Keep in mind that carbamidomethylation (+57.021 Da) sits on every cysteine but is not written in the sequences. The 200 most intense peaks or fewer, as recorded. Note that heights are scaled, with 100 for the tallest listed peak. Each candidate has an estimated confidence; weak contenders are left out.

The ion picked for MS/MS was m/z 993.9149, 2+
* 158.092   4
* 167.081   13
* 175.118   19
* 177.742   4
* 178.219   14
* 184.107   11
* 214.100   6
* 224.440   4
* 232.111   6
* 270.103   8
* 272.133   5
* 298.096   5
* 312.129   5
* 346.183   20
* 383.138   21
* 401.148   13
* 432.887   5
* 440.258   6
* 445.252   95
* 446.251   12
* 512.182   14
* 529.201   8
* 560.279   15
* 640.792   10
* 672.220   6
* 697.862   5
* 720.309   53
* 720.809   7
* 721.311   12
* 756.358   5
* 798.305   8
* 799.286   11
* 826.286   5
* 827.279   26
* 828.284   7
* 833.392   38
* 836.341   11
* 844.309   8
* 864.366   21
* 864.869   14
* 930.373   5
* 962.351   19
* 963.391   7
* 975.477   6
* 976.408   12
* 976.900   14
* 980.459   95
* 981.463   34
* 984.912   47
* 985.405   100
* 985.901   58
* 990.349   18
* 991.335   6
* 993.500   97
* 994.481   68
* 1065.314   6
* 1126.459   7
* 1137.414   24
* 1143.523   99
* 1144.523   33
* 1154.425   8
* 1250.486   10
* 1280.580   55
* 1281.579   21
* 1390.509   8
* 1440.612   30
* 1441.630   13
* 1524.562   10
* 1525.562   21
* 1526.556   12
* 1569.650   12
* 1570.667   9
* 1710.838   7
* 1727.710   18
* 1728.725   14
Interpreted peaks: 158.092 y_1-NH3; 175.118 y_1; 232.111 a_2; 270.103 int(CH-CO); 272.133 y_2-NH3; 298.096 int(CH); 346.183 y_3; 401.148 b_4-NH3; 445.252 y_4; 446.251 y_4 iso1; 529.201 b_5-H2O; 560.279 y_5; 640.792 y_10++; 720.309 y_6; 721.311 y_6 iso1; 826.286 b_7-H2O; 827.279 b_7-NH3; 828.284 b_7-NH3 iso1; 833.392 y_7; 844.309 b_7; 864.366 y_14++; 864.869 y_14++ iso1; 980.459 y_8; 981.463 y_8 iso1; 984.912 prec-H2O++; 985.405 prec-NH3++; 985.901 prec-NH3++ iso1; 990.349 b_8-NH3; 1137.414 b_9-NH3; 1143.523 y_9; 1144.523 y_9 iso1; 1154.425 b_9; 1250.486 b_10-NH3; 1280.580 y_10; 1281.579 y_10 iso1; 1440.612 y_11; 1524.562 b_12-H2O; 1525.562 b_12-NH3; 1526.556 b_12-NH3 iso1; 1569.650 y_12; 1570.667 y_12 iso1; 1727.710 y_14; 1728.725 y_14 iso1
Possible peptides:
1) QMGTECHYFICDVGNR [99%]
Mods: only the fixed ones | Chemical formula: C82H123N25O27S3 | Precursor error: -1.5 ppm | Intensity explained: 72% | Bond coverage: 12 of 15 | Source protein: Short-chain dehydrogenase/reductase 3 (DHRS3, O75911) | Observed mass: 1985.815 Da

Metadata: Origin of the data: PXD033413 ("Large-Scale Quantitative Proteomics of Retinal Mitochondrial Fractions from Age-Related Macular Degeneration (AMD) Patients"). Organism(s): Homo sapiens. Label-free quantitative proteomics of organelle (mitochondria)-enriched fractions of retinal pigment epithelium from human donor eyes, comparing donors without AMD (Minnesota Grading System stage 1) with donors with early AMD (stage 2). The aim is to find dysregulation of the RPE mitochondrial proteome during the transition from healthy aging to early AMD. Experimental condition: material: retinal pigment epithelium, organelle-enriched fraction; clinical group: early AMD (Minnesota Grading System stage 2). Digestion: trypsin. Measured on Orbitrap Fusion Lumos.